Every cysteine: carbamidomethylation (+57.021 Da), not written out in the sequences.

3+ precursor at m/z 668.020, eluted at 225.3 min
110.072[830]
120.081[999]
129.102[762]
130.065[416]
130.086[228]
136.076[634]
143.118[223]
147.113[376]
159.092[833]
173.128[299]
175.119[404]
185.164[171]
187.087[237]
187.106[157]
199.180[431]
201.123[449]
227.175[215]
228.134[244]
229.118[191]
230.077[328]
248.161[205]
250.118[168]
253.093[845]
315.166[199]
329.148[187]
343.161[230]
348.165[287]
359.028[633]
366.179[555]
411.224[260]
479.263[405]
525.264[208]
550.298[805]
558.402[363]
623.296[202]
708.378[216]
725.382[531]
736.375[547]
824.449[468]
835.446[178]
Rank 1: HDIIAWVNDIVSLNYTK at M+1
Chance of being right: 90%
Could also be: none in contention
Modifications: none
Matched intensity: 76%
Cleavages seen: 12 of 16
Source protein: Microtubule-associated protein RP/EB family member 2 (MAPRE2, Q15555)
Location: 61-77
Species: Homo sapiens
Observed mass: 2001.038 Da (M+1 peak)
Residues the ladder does not order: H1-D2, N8-I10, S12-L13
Assigned peaks: 110.072 Imm-H, 129.102 y(1)-18, 130.086 y(1)-17, 136.076 Imm-Y, 147.113 y(1), 159.092 Imm-W, 173.128 internal SL-28, 187.106 internal VS, 199.180 internal II-28, 201.123 internal SL, 227.175 internal II, 228.134 internal LN, 229.118 internal DI, 230.077 internal ND, 248.161 y(2), 253.093 b(2), 315.166 internal SLN, 329.148 internal VND, 343.161 internal NDI, 348.165 b(3)-18, 366.179 b(3), 411.224 y(3), 479.263 b(4), 525.264 y(4), 550.298 b(5), 708.378 a(6), 725.382 y(6), 736.375 b(6), 824.449 y(7), 835.446 b(7)

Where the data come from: Species: Homo sapiens. Experimental condition: strain: HUVEC (primary human umbilical vein endothelial cells); material: endothelial cells; extract: cytoplasmic protein fraction; treatment: untreated control; method: Q Exactive, data-dependent acquisition, label-free. enzyme=trypsin. The experiment used HCD for fragmentation.